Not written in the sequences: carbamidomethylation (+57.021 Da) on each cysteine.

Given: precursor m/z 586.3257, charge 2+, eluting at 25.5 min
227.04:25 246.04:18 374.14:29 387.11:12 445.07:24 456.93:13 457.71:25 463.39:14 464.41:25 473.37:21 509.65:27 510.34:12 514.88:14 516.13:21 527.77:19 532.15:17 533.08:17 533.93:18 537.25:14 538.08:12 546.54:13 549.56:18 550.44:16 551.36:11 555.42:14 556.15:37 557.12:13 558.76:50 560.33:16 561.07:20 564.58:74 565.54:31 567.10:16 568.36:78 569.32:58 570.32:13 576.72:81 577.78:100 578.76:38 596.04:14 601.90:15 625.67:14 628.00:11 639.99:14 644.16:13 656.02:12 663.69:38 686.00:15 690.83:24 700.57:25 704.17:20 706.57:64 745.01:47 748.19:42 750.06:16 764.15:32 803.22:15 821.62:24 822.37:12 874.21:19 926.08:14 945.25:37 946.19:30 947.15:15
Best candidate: ILAETQAAQAR (confidence 99%)
PTMs: none
Precursor mass error: +1.0 ppm
Explained intensity: 16%
Cleavages seen: 8 of 10
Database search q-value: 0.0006
Residues the ladder does not order: A10-R11
Fragment matches:
227.04 25 b2
246.04 18 y2
374.14 29 y3
387.11 12 unknown
445.07 24 y4
456.93 13 unknown
457.71 25 unknown
463.39 14 unknown
464.41 25 unknown
473.37 21 y9++
509.65 27 unknown
510.34 12 unknown
514.88 14 unknown
516.13 21 y5
527.77 19 unknown
532.15 17 unknown
533.08 17 unknown
533.93 18 unknown
537.25 14 unknown
538.08 12 unknown
546.54 13 unknown
549.56 18 unknown
550.44 16 unknown
551.36 11 unknown
555.42 14 unknown
556.15 37 unknown
557.12 13 unknown
558.76 50 unknown
560.33 16 unknown
561.07 20 unknown
564.58 74 unknown
565.54 31 unknown
567.10 16 unknown
568.36 78 unknown
569.32 58 unknown
570.32 13 unknown
576.72 81 unknown
577.78 100 unknown
578.76 38 unknown
596.04 14 unknown
601.90 15 unknown
625.67 14 unknown
628.00 11 unknown
639.99 14 unknown
644.16 13 y6
656.02 12 b6
663.69 38 unknown
686.00 15 unknown
690.83 24 unknown
700.57 25 unknown
704.17 20 unknown
706.57 64 unknown
745.01 47 y7
748.19 42 unknown
750.06 16 unknown
764.15 32 unknown
803.22 15 unknown
821.62 24 unknown
822.37 12 unknown
874.21 19 y8
926.08 14 unknown
945.25 37 y9
946.19 30 unknown
947.15 15 unknown

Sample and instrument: Proteolysis: trypsin. Fragmentation was done with CID. Fragments were measured at unit resolution, so match them within 0.5 m/z.